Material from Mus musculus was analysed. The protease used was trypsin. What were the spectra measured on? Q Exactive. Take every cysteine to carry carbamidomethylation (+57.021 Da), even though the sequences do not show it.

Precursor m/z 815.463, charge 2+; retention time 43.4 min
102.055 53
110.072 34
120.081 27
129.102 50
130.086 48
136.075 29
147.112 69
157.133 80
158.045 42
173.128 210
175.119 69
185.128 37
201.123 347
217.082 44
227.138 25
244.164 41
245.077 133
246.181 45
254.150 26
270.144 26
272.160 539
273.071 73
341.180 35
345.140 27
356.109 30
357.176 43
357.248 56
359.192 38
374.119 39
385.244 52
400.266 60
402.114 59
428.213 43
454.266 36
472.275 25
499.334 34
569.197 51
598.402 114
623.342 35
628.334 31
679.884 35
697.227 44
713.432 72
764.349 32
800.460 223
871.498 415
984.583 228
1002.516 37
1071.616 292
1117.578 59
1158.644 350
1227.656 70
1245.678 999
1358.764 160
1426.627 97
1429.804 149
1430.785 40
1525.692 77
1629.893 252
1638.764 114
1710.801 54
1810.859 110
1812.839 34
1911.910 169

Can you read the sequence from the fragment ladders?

Precursor record: m/z 815.463 | charge 2+ | neutral mass 1628.911 Da.

The y ions, taken from the C-terminus, build up from water plus a proton (19.018):
y1 147.112: +128.094 = K
y2 244.164: +97.052 = P
y3 400.266: +156.102 = R
y4 499.334: +99.068 = V
y5 598.402: +99.068 = V
y6 713.432: +115.030 = D
y7 800.460: +87.028 = S
y8 871.498: +71.038 = A
y9 984.583: +113.085 = L/I
y10 1071.616: +87.033 = S
y11 1158.644: +87.028 = S
y12 1245.678: +87.034 = S
y13 1358.764: +113.086 = L/I
y14 1429.804: +71.040 = A
Whole peptide (MH+) minus the last y ion: 200.11 = maybe L/I + S, or T + V; order not shown

Starting from a proton (1.007), the b series reads from the N-terminus:
b2 201.123: +200.116 = maybe L/I + S, or T + V; order not shown
b3 272.160: +71.037 = A
b4 385.244: +113.084 = L/I
b5 472.275: +87.031 = S

Together the steps give <200.116>ALSSSLASDVVRPK, with each open stretch written as its mass. Leu and Ile weigh the same, so both are written L.

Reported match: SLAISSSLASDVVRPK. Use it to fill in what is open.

- SL: calculated 200.116, observed 200.116
Whole peptide: calculated 1628.910 Da, measured 1628.911.

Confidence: 0.99
Labelled peaks:
ion	m/z
y1	147.11
y2	244.16
y3	400.27
y4	499.33
y5	598.40
y6	713.43
y7	800.46
y8	871.50
y9	984.58
y10	1071.62
y11	1158.64
y12	1245.68
y12²⁺	623.34
y13	1358.76
y13²⁺	679.88
y14	1429.80
b2	201.12
b3	272.16
b4	385.24
b5	472.28
y1-H2O	129.10
y1-NH3	130.09
y2-NH3	227.14
y12-H2O	1227.66
b3-H2O	254.15
b5-H2O	454.27
b7-H2O	628.33
a2	173.13
a4	357.25
internal LA-CO	157.13
internal LA	185.13
internal AISS	359.19